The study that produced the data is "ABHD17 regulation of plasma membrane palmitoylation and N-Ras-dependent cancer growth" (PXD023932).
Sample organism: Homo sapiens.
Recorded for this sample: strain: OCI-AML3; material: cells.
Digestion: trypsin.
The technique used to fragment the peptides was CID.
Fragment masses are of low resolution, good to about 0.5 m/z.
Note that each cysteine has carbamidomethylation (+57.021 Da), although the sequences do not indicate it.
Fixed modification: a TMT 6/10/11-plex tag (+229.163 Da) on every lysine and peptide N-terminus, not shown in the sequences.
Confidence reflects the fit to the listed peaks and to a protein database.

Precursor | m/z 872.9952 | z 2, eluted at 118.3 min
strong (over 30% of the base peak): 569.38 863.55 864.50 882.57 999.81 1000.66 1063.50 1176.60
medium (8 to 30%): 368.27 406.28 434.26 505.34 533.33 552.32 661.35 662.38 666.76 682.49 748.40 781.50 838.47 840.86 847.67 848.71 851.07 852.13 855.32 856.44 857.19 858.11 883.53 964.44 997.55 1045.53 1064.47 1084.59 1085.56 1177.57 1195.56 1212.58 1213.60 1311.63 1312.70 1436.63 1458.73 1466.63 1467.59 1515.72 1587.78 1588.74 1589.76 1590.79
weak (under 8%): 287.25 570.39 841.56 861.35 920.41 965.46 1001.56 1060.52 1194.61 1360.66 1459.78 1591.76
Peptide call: GFVQSDTVLPSPIR, probability 99%
Precursor error: +2.1 ppm | Bond coverage: 10 of 13 | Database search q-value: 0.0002 | Neutral mass: 1743.976 Da | Order not shown by the fragments: P10-S11, P12-R14
Peaks accounted for:
287.25	b1
368.27	y3-NH3
406.28	a2
434.26	b2
505.34	a3
533.33	b3
552.32	y5-NH3
569.38	y5
570.39	y5 isotope
661.35	b4
662.38	b4 isotope
682.49	y6
748.40	b5
781.50	y7
863.55	b6
882.57	y8
883.53	y8 isotope
964.44	b7
965.46	b7 isotope
997.55	y9
1045.53	b8-H2O
1063.50	b8
1064.47	b8 isotope
1084.59	y10
1085.56	y10 isotope
1176.60	b9
1177.57	b9 isotope
1194.61	y11-H2O
1195.56	y11-NH3
1212.58	y11
1213.60	y11 isotope
1311.63	y12
1312.70	y12 isotope
1360.66	b11
1458.73	y13
1459.78	y13 isotope